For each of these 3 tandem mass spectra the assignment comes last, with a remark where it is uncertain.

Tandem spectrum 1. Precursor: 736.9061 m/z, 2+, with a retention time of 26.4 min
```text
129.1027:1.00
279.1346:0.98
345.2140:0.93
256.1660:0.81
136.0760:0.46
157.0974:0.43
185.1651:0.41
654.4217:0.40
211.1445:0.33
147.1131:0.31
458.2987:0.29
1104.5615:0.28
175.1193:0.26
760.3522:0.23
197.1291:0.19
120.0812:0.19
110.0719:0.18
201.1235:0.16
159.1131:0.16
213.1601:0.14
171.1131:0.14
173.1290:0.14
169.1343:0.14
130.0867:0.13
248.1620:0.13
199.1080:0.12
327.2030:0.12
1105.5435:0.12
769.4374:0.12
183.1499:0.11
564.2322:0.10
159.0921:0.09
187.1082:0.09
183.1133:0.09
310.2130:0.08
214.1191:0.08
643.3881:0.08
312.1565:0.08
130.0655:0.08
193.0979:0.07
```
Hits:
#1 GVVIGYDDPVLPTK (confident)
Modifications: none | Residues whose order the peaks leave open: G1-V2, G5-D8, P9-V10
Explained peaks:
```text
129.1027:1.00 "a2"
279.1346:0.98 "?"
345.2140:0.93 "y3"
256.1660:0.81 "b3"
136.0760:0.46 "imm Y"
157.0974:0.43 "b2"
185.1651:0.41 "VI-28 internal"
654.4217:0.40 "y6"
211.1445:0.33 "LP internal"
147.1131:0.31 "y1"
458.2987:0.29 "y4"
1104.5615:0.28 "y10"
175.1193:0.26 "?"
760.3522:0.23 "?"
197.1291:0.19 "PV internal"
120.0812:0.19 "?"
110.0719:0.18 "?"
201.1235:0.16 "?"
159.1131:0.16 "?"
213.1601:0.14 "VI internal"
171.1131:0.14 "IG internal"
173.1290:0.14 "?"
169.1343:0.14 "PV-28 internal"
130.0867:0.13 "y1-17"
248.1620:0.13 "y2"
199.1080:0.12 "PT internal"
327.2030:0.12 "y3-18"
1105.5435:0.12 "?"
769.4374:0.12 "?"
183.1499:0.11 "LP-28 internal"
564.2322:0.10 "?"
159.0921:0.09 "?"
187.1082:0.09 "?"
183.1133:0.09 "?"
310.2130:0.08 "PVL internal"
214.1191:0.08 "?"
643.3881:0.08 "?"
312.1565:0.08 "DPV internal"
130.0655:0.08 "?"
193.0979:0.07 "?"
```

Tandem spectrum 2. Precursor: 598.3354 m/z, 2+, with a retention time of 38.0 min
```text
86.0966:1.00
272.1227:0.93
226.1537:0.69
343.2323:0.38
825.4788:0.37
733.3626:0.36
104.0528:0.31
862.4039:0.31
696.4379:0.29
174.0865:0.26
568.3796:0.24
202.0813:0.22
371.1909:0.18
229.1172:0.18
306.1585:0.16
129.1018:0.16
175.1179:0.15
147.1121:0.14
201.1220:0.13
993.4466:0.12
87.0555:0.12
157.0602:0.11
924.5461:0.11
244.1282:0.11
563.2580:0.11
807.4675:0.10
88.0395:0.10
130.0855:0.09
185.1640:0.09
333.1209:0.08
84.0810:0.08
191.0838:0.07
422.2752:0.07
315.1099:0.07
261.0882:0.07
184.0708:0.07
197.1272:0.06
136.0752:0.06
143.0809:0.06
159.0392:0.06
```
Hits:
#1 [+43.0058]-DLVEGAPKPVK (likely)
Explained peaks:
```text
86.0966:1.00 "imm L/I"
272.1227:0.93 "b2"
226.1537:0.69 "PK internal"
343.2323:0.38 "y3"
825.4788:0.37 "y8"
733.3626:0.36 "?"
104.0528:0.31 "?"
862.4039:0.31 "?"
696.4379:0.29 "y7"
174.0865:0.26 "?"
568.3796:0.24 "y5"
202.0813:0.22 "?"
371.1909:0.18 "b3"
229.1172:0.18 "VE internal"
306.1585:0.16 "?"
129.1018:0.16 "y1-18"
175.1179:0.15 "?"
147.1121:0.14 "y1"
201.1220:0.13 "VE-28 internal"
993.4466:0.12 "?"
87.0555:0.12 "?"
157.0602:0.11 "?"
924.5461:0.11 "y9"
244.1282:0.11 "a2"
563.2580:0.11 "?"
807.4675:0.10 "y8-18"
88.0395:0.10 "imm D"
130.0855:0.09 "y1-17"
185.1640:0.09 "?"
333.1209:0.08 "?"
84.0810:0.08 "imm K-17"
191.0838:0.07 "?"
422.2752:0.07 "PKPV internal"
315.1099:0.07 "?"
261.0882:0.07 "?"
184.0708:0.07 "?"
197.1272:0.06 "PV internal"
136.0752:0.06 "?"
143.0809:0.06 "?"
159.0392:0.06 "b1"
```

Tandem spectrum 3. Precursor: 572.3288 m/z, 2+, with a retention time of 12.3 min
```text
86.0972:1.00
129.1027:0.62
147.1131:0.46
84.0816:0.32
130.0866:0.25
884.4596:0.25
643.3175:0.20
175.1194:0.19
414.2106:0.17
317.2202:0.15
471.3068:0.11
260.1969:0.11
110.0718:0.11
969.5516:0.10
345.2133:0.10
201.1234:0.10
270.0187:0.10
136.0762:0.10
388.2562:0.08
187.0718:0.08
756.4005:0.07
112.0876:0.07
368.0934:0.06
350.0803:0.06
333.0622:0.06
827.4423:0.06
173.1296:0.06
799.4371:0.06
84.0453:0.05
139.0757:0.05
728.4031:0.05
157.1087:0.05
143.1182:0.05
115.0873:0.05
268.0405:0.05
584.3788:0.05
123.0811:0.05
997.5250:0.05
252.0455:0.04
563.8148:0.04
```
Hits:
#1 RAADGTALAGLK (confident)
Modifications: none | Residues whose order the peaks leave open: R1-D4, G5-A7
Explained peaks:
```text
86.0972:1.00 "imm L/I"
129.1027:0.62 "y1-18"
147.1131:0.46 "y1"
84.0816:0.32 "imm K-17"
130.0866:0.25 "y1-17"
884.4596:0.25 "b10"
643.3175:0.20 "b7"
175.1194:0.19 "?"
414.2106:0.17 "b4"
317.2202:0.15 "y3"
471.3068:0.11 "?"
260.1969:0.11 "y2"
110.0718:0.11 "?"
969.5516:0.10 "?"
345.2133:0.10 "?"
201.1234:0.10 "?"
270.0187:0.10 "?"
136.0762:0.10 "?"
388.2562:0.08 "y4"
187.0718:0.08 "AD internal"
756.4005:0.07 "b8"
112.0876:0.07 "imm R-17"
368.0934:0.06 "?"
350.0803:0.06 "?"
333.0622:0.06 "?"
827.4423:0.06 "b9"
173.1296:0.06 "?"
799.4371:0.06 "?"
84.0453:0.05 "?"
139.0757:0.05 "?"
728.4031:0.05 "a8"
157.1087:0.05 "?"
143.1182:0.05 "?"
115.0873:0.05 "?"
268.0405:0.05 "?"
584.3788:0.05 "?"
123.0811:0.05 "?"
997.5250:0.05 "?"
252.0455:0.04 "?"
563.8148:0.04 "precursor-17(2+)"
```

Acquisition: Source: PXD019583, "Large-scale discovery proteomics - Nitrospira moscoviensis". Sample origin: Nitrospira moscoviensis. The protein sample was treated with trypsin for digestion. Acquisition was done on Q Exactive.